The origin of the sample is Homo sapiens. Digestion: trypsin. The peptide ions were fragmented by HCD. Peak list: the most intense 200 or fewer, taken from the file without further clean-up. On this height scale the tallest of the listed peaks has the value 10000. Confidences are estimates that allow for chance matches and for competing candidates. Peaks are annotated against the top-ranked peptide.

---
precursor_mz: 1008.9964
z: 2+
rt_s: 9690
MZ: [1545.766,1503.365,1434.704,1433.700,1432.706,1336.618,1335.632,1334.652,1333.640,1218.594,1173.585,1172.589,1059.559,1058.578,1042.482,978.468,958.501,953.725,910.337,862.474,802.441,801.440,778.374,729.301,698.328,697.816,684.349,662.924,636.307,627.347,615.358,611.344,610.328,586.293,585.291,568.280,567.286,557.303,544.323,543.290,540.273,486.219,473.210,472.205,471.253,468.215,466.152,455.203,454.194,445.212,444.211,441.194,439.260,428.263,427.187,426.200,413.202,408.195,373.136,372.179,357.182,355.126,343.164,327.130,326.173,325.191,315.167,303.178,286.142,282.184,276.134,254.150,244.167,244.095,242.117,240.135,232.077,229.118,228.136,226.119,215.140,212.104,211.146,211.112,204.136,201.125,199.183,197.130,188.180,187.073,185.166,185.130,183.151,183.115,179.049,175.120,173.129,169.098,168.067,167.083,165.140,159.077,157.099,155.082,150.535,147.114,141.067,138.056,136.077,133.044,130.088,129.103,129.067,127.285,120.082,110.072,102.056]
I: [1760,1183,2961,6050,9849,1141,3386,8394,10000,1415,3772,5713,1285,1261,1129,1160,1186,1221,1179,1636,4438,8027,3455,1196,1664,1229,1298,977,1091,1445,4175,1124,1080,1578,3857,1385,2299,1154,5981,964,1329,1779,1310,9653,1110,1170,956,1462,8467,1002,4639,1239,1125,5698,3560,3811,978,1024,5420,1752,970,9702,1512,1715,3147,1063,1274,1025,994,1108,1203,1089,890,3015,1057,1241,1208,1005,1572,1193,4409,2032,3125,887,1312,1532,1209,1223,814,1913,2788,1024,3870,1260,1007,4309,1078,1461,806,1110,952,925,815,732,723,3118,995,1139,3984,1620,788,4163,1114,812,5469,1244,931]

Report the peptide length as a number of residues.
The peptide is 19 residues long.

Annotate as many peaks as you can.
102.056	a1
133.044	immonium C(cam)
159.077	a2
175.120	y1
187.073	b2
244.095	int GAD
286.142	int ADV
303.178	y2
343.164	int GADV
355.126	b4-H2O
373.136	b4
444.211	a5
445.212	a5 iso1
454.194	b5-H2O
472.205	b5
473.210	b5 iso1
544.323	y5
567.286	b6-H2O
585.291	b6
586.293	b6 iso1
615.358	y6
684.349	b7
801.440	y7
802.441	y7 iso1
1058.578	y10
1218.594	y11
1333.640	y12
1334.652	y12 iso1
1432.706	y13
1433.700	y13 iso1
1434.704	y13 iso2
1545.766	y14

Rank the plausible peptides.
EGADVIVN[+0.9840]C[+57.0215]TGVWAGALQR
Est. probability: 90%
Other possibilities: none found

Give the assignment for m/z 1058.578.
The ion at m/z 1058.578 is y10, corresponding to the last 10 residues (TGVWAGALQR), charge 1+.

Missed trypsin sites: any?
Count: 0.